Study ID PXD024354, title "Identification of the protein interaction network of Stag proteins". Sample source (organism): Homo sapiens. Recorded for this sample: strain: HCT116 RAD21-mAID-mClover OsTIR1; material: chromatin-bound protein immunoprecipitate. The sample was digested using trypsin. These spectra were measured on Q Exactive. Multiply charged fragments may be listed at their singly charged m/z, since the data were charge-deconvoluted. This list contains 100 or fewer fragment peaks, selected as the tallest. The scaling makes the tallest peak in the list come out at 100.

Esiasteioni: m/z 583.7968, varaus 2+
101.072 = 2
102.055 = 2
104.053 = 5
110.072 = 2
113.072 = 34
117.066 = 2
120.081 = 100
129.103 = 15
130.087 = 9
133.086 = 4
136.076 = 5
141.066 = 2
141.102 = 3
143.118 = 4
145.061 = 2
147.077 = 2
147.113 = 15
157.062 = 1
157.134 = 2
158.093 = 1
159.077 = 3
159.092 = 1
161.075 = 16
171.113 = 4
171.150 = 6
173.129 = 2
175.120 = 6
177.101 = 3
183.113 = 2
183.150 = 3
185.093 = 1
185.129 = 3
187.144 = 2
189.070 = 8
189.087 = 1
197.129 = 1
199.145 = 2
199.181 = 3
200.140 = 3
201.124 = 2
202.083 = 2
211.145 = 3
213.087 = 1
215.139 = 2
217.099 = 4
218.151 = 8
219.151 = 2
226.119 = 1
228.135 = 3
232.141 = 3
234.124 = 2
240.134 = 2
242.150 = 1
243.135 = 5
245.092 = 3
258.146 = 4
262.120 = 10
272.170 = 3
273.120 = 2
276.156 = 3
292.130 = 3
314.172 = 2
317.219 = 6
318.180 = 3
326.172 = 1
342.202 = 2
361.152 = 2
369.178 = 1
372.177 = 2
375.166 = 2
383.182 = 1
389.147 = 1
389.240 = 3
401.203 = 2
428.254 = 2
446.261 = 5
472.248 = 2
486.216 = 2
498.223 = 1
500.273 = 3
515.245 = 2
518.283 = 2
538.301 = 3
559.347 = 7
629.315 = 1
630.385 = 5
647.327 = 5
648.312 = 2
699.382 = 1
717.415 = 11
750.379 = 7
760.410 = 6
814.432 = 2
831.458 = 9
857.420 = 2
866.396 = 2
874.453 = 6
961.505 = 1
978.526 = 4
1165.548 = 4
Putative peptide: GMFNSALEVAK
Probability: 0.99
Not ruled out: none
Intensity explained: 59%
Bond coverage: 9 of 10
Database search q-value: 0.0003
Measured neutral mass: 1165.579 Da
Residues the ladder does not order: G1-M2
Peaks accounted for:
y1	147.113
y2	218.151
y3	317.219
y4	446.261
y5	559.347
y6	630.385
y7	717.415
y8	831.458
y9	978.526
b2	189.070
y1-H2O	129.103
y1-NH3	130.087
y2-H2O	200.140
y2-NH3	201.124
y4-H2O	428.254
y8-NH3	814.432
y9-NH3	961.505
a2	161.075
internal SA-H2O	141.066
internal VA-CO	143.118
internal AL-CO	157.134
internal SA	159.077
internal VA	171.113
internal AL	185.129
internal NS	202.083
internal LE-CO	215.139
internal FN-CO	234.124
internal LE	243.135
internal FN	262.120
internal NSA	273.120
internal ALE	314.172
internal LEV	342.202
internal SALE	401.203
imm. E	102.055
imm. M	104.053
imm. F	120.081